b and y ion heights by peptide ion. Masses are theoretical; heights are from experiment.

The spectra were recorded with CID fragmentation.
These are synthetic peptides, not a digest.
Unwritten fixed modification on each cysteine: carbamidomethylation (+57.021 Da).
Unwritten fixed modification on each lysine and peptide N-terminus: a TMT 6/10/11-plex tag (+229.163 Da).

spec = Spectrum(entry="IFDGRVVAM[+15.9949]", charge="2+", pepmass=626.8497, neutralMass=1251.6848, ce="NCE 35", mzs=[237.0903,343.2543,409.7397,459.2740,490.3227,508.8082,544.3267,605.3496,648.3497,763.3767,818.4722,910.4451,1016.6090,1087.6461], intensities=[2.0,12.0,7.0,5.0,3.0,12.0,26.0,100.0,59.0,4.0,1.0,18.0,2.0,2.0], annotation=["y2+","b1+","b5++","b6++","b2+","b7++","b8++","b3+","y6+","y7+","b5+","y8+","b7+","b8+"])

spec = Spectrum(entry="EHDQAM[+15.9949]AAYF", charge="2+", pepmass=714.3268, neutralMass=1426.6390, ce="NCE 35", mzs=[329.1496,405.7008,479.2185,496.2717,514.7371,550.2556,611.2986,618.2592,631.7873,739.3572,810.3943,957.4297,1028.4669,1099.5040], intensities=[3.0,2.0,16.0,1.0,41.0,100.0,3.0,23.0,52.0,2.0,3.0,4.0,2.0,6.0], annotation=["y2+","b5++","b6++","b2+","b7++","b8++","b3+","y5+","b9++","b4+","b5+","b6+","b7+","b8+"])

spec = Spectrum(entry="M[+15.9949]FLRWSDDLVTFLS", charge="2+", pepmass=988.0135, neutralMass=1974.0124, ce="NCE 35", mzs=[467.2500,524.2740,591.3024,637.3581,648.8159,669.8381,679.4025,705.3579,726.3801,754.8921,793.4592,794.4294,799.9143,805.4160,878.9501,909.4564,935.4922,1066.5706,1181.5975,1182.5677,1296.6244,1338.6688,1409.7085,1451.7529,1508.7769,1598.8213,1609.8246], intensities=[1.0,1.0,10.0,2.0,31.0,1.0,2.0,13.0,1.0,34.0,4.0,4.0,3.0,45.0,76.0,3.0,100.0,2.0,7.0,4.0,9.0,1.0,5.0,1.0,11.0,2.0,3.0], annotation=["y4+","b2+","b7++","b3+","b8++","y11++","y6+","b9++","y12++","b10++","b4+","y7+","y13++","b11++","b12++","y8+","b13++","b6+","b7+","y10+","b8+","y11+","b9+","y12+","b10+","y13+","b11+"])

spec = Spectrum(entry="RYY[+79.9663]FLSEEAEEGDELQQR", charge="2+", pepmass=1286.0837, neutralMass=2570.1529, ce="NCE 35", mzs=[386.2713,431.2361,544.3202,549.3347,673.3628,788.3897,792.3643,799.3605,816.8710,845.4112,863.8818,890.4052,892.3925,939.4327,949.9060,974.4537,1011.9200,1052.5168,1070.9694,1093.4517,1103.4963,1134.9987,1139.5488,1174.5334,1199.0280,1268.5914,1303.5760,1397.6340,1432.6187,1468.6711,1519.6506,1597.7137,1632.7347,1726.7563,1779.8032,1783.7777,1898.8047], intensities=[3.0,1.0,16.0,1.0,100.0,4.0,4.0,3.0,2.0,68.0,3.0,2.0,1.0,8.0,2.0,39.0,1.0,9.0,4.0,1.0,13.0,4.0,7.0,47.0,16.0,39.0,20.0,31.0,12.0,11.0,10.0,17.0,6.0,52.0,4.0,4.0,53.0], annotation=["b1+","y3+","y4+","b2+","y5+","y6+","b3+","b10++","y14++","y7+","b11++","y15++","b12++","b4+","b13++","y8+","y16++","b5+","b15++","y17++","y9+","b16++","b6+","y10+","b17++","b7+","y11+","b8+","y12+","b9+","y13+","b10+","y14+","b11+","y15+","b12+","b13+"])

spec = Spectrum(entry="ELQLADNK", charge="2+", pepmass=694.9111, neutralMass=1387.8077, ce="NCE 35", mzs=[359.2128,376.2757,459.2663,472.2969,490.3187,600.3555,605.3456,676.3827,713.4395,784.4766,789.4668,899.5035,917.5254,1013.5465,1030.6094], intensities=[26.0,11.0,2.0,19.0,100.0,42.0,15.0,32.0,21.0,14.0,25.0,100.0,14.0,10.0,21.0], annotation=["b1+","y1+","y6++","b2+","y2+","b3+","y3+","y4+","b4+","b5+","y5+","b6+","y6+","b7+","y7+"])

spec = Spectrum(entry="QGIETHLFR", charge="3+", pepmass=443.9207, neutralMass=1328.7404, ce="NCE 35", mzs=[175.1190,286.6688,322.1874,337.1927,358.2288,401.7140,415.2502,435.2714,448.2454,486.7667,504.7874,528.3343,572.3303,578.3217,657.3769,673.3780,758.4246,802.4206], intensities=[6.0,48.0,34.0,100.0,7.0,4.0,28.0,90.0,10.0,1.0,13.0,36.0,42.0,6.0,82.0,27.0,30.0,10.0], annotation=["y1+","y4++","y2+","y5++","b1+","y6++","b2+","y3+","b6++","y8++","b7++","b3+","y4+","b8++","b4+","y5+","b5+","y6+"])

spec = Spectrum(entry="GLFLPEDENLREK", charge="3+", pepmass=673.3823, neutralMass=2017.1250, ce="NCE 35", mzs=[287.1917,331.2133,376.2757,387.7554,400.2757,444.7769,505.3183,509.2982,547.3442,566.8116,631.3329,660.4282,661.4194,679.8593,736.4013,757.4810,774.5035,809.9355,821.9355,866.4776,886.5236,888.5464,1001.5505,1017.5891,1130.5931,1132.6160,1244.6360,1358.7113,1471.7954], intensities=[6.0,2.0,19.0,3.0,11.0,24.0,18.0,100.0,22.0,34.0,4.0,44.0,9.0,6.0,10.0,9.0,2.0,25.0,11.0,8.0,16.0,3.0,41.0,3.0,10.0,2.0,3.0,7.0,1.0], annotation=["b1+","y3++","y1+","y4++","b2+","y5++","y2+","y6++","b3+","y7++","y8++","b4+","y3+","y9++","y10++","b5+","y4+","y11++","b12++","y12++","b6+","y5+","b7+","y6+","b8+","y7+","b9+","y9+","y10+"])